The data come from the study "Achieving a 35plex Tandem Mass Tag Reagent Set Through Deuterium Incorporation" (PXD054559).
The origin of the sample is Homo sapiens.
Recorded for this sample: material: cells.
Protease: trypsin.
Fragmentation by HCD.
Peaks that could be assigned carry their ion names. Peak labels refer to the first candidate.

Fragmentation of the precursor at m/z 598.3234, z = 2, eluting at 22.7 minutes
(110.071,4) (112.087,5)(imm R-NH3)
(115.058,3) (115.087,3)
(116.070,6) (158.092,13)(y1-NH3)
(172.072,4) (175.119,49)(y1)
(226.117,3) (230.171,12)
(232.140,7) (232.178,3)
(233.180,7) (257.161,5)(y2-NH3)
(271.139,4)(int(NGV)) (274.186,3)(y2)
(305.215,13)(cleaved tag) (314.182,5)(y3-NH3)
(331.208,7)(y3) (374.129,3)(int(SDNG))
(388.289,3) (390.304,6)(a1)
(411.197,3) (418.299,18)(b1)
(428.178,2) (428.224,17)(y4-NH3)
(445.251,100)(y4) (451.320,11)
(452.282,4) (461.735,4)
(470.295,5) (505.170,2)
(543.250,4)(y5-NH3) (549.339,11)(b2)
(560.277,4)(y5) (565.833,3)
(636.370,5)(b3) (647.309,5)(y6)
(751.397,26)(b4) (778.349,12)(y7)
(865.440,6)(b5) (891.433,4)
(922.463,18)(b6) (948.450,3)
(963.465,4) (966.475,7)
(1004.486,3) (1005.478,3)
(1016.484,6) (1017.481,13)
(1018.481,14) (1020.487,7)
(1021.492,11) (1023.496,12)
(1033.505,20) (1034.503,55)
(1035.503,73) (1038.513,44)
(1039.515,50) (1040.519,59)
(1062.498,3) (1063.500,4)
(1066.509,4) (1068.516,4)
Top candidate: (tmtpro)-LMSDNGVR, very strong, 99%
Molecular formula: C43[13C]7H87N13[15N]2O16S
Monoisotopic mass: 1194.6351 Da
Mass error: -2.4 ppm
Matched intensity: 41%
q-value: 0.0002
Precursor neutral mass: 1194.632 Da